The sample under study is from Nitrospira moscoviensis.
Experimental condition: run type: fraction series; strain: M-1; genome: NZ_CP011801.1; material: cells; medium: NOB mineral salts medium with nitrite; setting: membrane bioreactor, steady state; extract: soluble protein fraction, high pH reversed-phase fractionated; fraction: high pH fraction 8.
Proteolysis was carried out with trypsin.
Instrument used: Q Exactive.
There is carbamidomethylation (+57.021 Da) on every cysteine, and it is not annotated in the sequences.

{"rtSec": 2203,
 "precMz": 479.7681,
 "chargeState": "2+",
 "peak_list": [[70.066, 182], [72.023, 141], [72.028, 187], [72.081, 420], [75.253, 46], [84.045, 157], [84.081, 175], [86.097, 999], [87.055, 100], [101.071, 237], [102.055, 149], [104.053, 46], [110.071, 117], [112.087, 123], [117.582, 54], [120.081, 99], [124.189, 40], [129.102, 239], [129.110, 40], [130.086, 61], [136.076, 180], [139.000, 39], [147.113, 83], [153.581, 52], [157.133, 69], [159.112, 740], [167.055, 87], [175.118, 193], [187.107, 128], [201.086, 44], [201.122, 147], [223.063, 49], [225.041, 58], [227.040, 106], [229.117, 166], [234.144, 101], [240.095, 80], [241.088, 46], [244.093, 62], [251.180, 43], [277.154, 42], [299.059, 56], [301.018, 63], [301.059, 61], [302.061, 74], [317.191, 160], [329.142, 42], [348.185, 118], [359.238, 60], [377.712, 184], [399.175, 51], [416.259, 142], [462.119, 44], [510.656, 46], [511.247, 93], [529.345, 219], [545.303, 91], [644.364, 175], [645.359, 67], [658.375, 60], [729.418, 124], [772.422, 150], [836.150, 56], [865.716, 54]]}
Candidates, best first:
* SVQDLVAAR | 0.99
Precursor mass error: -2.8 ppm; Intensity explained: 53%; Cleavages seen: 6 of 8; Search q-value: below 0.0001; Taxon: Nitrospira moscoviensis; Measured neutral mass: 957.522 Da
Ions assigned:
- 86.10: Imm-L/I
- 159.11: a2+
- 72.08: Imm-V
- 101.07: Imm-Q
- 529.35: y5+
- 175.12: y1+
- 377.71: y7-H2O++
- 644.36: y6+
- 229.12: internal-DL
- 317.19: y3+
- 84.05: Imm-Q-NH3
- 772.42: y7+
- 201.12: internal-DL-CO
- 416.26: y4+
- 187.11: b2+
- 112.09: Imm-R-NH3
- 244.09: internal-QD